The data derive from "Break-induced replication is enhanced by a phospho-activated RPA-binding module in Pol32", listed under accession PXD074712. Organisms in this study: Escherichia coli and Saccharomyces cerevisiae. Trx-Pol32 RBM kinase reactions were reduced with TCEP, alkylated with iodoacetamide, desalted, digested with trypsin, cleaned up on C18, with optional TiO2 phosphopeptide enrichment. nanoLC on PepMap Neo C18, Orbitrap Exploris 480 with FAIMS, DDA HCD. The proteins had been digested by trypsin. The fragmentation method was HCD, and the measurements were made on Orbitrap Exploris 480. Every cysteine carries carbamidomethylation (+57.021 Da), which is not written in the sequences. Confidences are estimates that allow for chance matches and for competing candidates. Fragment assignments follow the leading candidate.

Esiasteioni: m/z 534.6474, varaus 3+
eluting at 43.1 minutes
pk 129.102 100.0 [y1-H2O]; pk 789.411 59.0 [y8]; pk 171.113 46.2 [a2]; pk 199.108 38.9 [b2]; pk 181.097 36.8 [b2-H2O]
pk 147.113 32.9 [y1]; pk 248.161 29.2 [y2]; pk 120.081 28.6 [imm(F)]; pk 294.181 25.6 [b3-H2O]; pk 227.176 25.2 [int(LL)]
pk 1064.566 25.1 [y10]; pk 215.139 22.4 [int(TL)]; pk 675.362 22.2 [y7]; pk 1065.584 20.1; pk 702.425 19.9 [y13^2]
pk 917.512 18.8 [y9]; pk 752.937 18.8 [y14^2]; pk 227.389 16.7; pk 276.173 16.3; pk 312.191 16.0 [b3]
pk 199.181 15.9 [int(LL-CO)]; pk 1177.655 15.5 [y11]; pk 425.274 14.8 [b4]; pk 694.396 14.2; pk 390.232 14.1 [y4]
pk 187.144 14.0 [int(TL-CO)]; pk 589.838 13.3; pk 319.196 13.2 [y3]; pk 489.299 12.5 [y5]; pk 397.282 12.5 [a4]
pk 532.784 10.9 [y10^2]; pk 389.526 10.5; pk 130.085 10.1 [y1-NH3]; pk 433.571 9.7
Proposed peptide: PTLLLFKNGEVAATK
Assignment confidence: firm, 99%
Calculated mass: 1600.9188 Da; Precursor mass error: +1.0 ppm; Intensity explained: 87%; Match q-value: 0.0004; Taxon: Escherichia coli; Precursor neutral mass: 1600.920 Da